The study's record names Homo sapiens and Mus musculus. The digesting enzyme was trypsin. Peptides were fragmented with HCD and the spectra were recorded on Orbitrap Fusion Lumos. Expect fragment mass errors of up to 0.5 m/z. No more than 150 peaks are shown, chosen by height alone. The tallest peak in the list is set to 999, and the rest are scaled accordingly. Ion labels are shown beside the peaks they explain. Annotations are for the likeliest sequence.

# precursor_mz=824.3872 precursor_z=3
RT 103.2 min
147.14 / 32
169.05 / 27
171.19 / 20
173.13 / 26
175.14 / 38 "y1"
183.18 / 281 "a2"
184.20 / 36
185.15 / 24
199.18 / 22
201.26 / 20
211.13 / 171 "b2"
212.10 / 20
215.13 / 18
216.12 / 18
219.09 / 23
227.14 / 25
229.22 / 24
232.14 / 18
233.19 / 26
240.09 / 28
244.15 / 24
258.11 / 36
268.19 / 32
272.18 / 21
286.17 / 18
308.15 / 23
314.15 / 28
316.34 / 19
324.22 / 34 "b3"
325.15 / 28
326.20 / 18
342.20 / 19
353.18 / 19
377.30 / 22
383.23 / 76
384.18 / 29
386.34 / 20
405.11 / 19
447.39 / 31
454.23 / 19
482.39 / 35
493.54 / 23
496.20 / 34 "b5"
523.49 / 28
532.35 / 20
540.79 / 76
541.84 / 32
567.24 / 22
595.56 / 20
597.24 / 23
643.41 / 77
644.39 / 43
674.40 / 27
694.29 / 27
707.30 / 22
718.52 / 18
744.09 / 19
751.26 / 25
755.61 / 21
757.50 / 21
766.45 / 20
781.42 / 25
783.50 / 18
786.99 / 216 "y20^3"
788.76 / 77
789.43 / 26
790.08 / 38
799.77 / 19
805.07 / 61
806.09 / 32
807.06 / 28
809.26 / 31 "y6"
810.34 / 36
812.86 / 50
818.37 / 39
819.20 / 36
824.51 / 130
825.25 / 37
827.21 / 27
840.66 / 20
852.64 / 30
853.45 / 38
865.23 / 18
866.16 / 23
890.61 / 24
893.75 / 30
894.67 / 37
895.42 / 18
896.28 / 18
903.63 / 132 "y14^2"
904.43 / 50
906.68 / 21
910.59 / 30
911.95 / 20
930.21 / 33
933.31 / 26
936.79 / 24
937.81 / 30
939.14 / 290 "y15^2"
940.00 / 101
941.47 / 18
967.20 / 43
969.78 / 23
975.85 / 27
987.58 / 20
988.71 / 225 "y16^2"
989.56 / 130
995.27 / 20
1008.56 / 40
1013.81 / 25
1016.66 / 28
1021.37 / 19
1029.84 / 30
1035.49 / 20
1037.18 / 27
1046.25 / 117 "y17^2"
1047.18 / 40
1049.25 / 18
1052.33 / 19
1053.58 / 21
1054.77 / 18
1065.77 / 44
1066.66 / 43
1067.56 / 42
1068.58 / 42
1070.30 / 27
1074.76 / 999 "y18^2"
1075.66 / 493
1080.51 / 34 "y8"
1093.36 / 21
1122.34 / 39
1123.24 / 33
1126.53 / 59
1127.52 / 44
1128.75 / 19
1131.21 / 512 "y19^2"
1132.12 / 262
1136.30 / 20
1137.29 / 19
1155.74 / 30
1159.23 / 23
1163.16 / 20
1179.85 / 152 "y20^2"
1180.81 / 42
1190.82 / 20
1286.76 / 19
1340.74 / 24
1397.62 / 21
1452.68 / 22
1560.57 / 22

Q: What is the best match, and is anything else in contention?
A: {"LPIGDVATQYFADRDMFC(+125.05)AGR": 0.99}

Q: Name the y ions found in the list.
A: y1, y6, y8, y14, y15, y16, y17, y18, y19 and y20.

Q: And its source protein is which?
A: T-complex protein 1 subunit eta (CCT7, Q99832, Homo sapiens), residues 293 to 313 (shared; other genes: 1).

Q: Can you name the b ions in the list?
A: b2, b3 and b5.